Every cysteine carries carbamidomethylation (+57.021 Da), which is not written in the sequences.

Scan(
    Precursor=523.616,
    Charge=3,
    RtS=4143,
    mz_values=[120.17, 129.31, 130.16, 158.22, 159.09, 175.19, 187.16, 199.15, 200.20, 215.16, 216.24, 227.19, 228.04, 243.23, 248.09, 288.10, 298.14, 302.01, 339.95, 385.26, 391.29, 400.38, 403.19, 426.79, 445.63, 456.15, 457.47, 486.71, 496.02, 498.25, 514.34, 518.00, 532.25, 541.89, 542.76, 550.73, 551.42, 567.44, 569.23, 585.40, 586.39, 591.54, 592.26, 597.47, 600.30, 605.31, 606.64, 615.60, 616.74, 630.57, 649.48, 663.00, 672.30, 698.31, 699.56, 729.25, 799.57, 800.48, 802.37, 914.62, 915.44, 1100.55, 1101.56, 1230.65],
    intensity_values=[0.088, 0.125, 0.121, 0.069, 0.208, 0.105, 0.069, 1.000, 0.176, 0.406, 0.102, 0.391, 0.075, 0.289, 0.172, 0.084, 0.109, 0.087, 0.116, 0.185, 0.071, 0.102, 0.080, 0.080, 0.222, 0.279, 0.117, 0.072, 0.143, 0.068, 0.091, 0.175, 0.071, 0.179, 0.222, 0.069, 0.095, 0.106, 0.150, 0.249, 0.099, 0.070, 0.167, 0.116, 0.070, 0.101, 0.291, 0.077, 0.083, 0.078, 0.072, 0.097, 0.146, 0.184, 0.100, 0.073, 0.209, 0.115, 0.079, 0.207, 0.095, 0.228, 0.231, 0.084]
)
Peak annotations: 159.09 (Imm-W), 199.15 (a2), 227.19 (b2), 248.09 (y2), 385.26 (y3), 391.29 (y7-18^2), 400.38 (y7^2), 456.15 (y4), 518.00 (p-18^3), 541.89 (y9-18^2), 550.73 (y9^2), 585.40 (y5), 586.39 (y5 isotope), 615.60 (y10^2), 663.00 (y11-18^2), 672.30 (y11^2), 698.31 (y6), 799.57 (y7), 800.48 (y7 isotope), 914.62 (y8), 915.44 (y8 isotope), 1100.55 (y9)
Proposed sequence: LLIEWDTLEAHTK (0.99)
Chemical formula: C72H113N17O22; Calculated monoisotopic mass: 1567.8246 Da; Matched intensity: 47%; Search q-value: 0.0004; Residues the ladder does not order: T12-K13

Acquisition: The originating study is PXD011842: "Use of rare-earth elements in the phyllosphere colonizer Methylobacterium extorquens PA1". Source species: Methylorubrum extorquens PA1. Sample conditions: strain: PA1; material: bacterial cells; setting: in planta (Arabidopsis thaliana phyllosphere). Enzyme: trypsin. Run on Orbitrap Fusion, fragmented with HCD. Fragments were measured at unit resolution, so match them within 0.5 m/z.